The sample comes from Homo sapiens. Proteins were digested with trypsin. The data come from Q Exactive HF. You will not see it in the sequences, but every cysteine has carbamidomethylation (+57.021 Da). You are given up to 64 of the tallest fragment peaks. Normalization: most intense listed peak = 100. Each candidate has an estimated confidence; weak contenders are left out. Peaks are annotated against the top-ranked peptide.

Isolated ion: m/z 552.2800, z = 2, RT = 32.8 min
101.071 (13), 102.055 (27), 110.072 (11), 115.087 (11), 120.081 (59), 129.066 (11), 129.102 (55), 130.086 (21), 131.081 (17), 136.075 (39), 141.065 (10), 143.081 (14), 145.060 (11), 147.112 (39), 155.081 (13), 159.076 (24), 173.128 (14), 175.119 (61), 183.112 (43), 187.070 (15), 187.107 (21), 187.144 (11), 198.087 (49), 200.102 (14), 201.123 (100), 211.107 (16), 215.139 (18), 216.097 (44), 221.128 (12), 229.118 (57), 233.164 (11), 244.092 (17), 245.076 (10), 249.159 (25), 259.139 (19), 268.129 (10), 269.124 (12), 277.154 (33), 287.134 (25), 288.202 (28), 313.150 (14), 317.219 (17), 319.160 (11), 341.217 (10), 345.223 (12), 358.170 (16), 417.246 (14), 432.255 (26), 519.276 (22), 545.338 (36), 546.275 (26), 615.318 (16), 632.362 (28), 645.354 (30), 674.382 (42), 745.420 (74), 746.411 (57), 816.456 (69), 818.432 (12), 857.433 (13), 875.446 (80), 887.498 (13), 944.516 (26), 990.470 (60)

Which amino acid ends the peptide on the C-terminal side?
Arginine [R].

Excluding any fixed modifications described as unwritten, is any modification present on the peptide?
Yes. Modification(s): deamidation on Q3.

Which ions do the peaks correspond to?
mz,ion
175.119,y1 +R
288.202,y2 +L
417.246,y3 +E
645.354,y5 +VE
875.446,y7 +Q[Deamidated]T
990.470,y8 +D
229.118,b2 +ID
857.433,y7-H2O
211.107,b2-H2O
201.123,a2
102.055,imm E

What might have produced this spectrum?
IDQ[Deamidated]TVEELR
Confidence: secure, 99%
Other contenders: none close